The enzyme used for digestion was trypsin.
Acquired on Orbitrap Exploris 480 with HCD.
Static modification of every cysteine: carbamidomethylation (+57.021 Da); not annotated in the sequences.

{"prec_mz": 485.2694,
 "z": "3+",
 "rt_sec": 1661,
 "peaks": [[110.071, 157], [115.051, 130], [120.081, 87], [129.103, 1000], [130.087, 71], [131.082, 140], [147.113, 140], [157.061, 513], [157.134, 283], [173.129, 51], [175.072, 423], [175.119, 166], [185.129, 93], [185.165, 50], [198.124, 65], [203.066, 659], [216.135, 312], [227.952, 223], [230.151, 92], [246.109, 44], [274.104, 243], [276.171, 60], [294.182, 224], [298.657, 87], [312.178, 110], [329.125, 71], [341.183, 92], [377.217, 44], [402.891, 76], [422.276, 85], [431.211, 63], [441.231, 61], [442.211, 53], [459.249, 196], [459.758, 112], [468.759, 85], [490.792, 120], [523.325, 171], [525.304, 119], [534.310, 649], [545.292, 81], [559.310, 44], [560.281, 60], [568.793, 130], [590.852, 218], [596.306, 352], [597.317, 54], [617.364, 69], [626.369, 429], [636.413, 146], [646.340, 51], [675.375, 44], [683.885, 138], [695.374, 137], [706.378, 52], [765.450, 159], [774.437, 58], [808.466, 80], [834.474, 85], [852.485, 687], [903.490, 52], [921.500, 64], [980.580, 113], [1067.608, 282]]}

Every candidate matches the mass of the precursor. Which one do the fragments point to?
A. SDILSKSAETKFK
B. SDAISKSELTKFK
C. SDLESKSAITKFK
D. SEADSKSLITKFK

Select B (SDAISKSELTKFK).

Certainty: 0.99
Peak assignments: y_1 = 147.113, y_2 = 294.182, y_3 = 422.276, y_4 = 523.325, y_5 = 636.413, y_6 = 765.450, y_7 = 852.485, y_8 = 980.580, y_8²⁺ = 490.792, y_9 = 1067.608, y_9²⁺ = 534.310, y_10²⁺ = 590.852, y_11²⁺ = 626.369, y_12²⁺ = 683.885, b_2 = 203.066, b_3 = 274.104, y_1-H2O = 129.103, y_1-NH3 = 130.087, y_2-H2O = 276.171, y_7-H2O = 834.474, y_9-H2O²⁺ = 525.304, y_11-H2O²⁺ = 617.364, y_12-NH3²⁺ = 675.375, a_2 = 175.072, a_3 = 246.109, int AI-CO = 157.134, int AI = 185.129, int SK-H2O = 198.124, int SK = 216.135, int TK = 230.151, int TKF = 377.217, int SELT = 431.211, Imm-F = 120.081